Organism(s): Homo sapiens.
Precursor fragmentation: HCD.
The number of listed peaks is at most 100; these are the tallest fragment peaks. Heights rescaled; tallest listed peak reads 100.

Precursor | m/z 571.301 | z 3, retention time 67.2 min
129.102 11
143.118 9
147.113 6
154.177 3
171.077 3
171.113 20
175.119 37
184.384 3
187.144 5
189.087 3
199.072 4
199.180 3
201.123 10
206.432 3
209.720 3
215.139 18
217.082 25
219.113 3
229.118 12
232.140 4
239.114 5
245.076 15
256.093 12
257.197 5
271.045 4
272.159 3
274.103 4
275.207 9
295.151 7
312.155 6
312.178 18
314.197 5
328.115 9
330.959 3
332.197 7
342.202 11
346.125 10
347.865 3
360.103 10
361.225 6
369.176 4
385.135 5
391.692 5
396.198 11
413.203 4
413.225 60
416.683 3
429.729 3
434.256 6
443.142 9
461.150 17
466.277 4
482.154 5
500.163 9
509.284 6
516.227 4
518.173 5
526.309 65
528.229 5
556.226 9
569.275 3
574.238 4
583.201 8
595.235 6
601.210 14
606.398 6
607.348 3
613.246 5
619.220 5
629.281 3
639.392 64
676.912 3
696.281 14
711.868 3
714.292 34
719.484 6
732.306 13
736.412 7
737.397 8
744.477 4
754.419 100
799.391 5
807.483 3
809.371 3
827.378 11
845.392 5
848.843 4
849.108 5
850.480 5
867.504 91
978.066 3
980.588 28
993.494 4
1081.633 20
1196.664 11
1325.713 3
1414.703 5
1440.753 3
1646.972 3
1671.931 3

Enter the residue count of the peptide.
The peptide has 15 residues.

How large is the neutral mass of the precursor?
A neutral mass of 1710.881 Da follows from (m/z − 1.00728) × 3.

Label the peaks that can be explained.
175.119 (y1), 312.178 (y2), 413.225 (y3), 526.309 (y4), 639.392 (y5), 754.419 (y6), 867.504 (y7), 434.256 (y7++), 980.588 (y8), 1081.633 (y9), 1196.664 (y10), 1325.713 (y11), 171.113 (b2), 272.159 (b3), 516.227 (b5), 732.306 (b7), 845.392 (b8), 295.151 (y2-NH3), 396.198 (y3-NH3), 509.284 (y4-NH3), 736.412 (y6-H2O), 737.397 (y6-NH3), 850.480 (y7-NH3), 711.868 (y12-H2O++), 369.176 (b4-H2O), 613.246 (b6-H2O), 714.292 (b7-H2O), 827.378 (b8-H2O), 143.118 (a2), 187.144 (TI-CO internal), 189.087 (TD-CO internal), 199.072 (TD-H2O internal), 201.123 (ID-CO internal), 215.139 (TI internal), 217.082 (TD internal), 229.118 (ID internal), 239.114 (TH internal), 245.076 (DE internal), 256.093 (GTD-H2O internal), 274.103 (GTD internal), 328.115 (TDE-H2O internal), 342.202 (IID internal), 346.125 (TDE internal), 360.103 (DED internal), 461.150 (TDED internal)

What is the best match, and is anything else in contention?
LGTDEDTIIDIITHR, secure

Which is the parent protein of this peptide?
Annexin A6 (ANXA6, P08133), residues 379 to 393.

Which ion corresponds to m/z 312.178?
At m/z 312.178: y2, corresponding to the last 2 residues (HR), charge 1+.

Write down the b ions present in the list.
b2, b3, b5, b7 and b8.